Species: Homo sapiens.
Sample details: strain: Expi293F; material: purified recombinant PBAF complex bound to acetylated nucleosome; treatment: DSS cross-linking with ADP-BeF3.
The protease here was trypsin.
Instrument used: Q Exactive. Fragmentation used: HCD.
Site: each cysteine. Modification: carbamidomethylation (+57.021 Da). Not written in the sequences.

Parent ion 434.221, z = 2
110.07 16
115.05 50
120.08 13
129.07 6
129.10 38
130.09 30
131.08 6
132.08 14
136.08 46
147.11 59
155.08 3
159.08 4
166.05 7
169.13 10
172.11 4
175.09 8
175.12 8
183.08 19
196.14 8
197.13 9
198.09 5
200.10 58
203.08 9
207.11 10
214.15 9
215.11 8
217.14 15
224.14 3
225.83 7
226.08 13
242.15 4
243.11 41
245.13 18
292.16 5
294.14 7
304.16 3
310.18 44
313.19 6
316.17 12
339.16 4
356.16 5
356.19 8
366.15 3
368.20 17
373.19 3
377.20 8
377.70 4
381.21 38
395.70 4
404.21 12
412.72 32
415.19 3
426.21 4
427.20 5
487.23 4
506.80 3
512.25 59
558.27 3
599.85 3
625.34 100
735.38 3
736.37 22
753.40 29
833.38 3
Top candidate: [+43.0058]-AQIMAYK
Match probability: 0.80
Alternatives: something else 0.20
Observed mass: 866.427 Da
Assignments:
- 625.34: y5
- 147.11: y1
- 512.25: y4
- 115.05: b1
- 136.08: imm. Y
- 310.18: y2
- 243.11: b2
- 381.21: y3
- 129.10: y1-H2O
- 130.09: y1-NH3
- 753.40: y6
- 736.37: y6-NH3
- 245.13: IM internal
- 217.14: IM-CO internal
- 226.08: b2-NH3
- 316.17: IMA internal
- 203.08: MA internal
- 214.15: QI-CO internal
- 215.11: a2
- 175.09: MA-CO internal
- 356.19: b3
- 377.20: y6²⁺
- 292.16: y2-H2O
- 242.15: QI internal
- 339.16: b3-NH3
- 487.23: b4
- 366.15: MAY internal
- 558.27: b5
- 373.19: QIM internal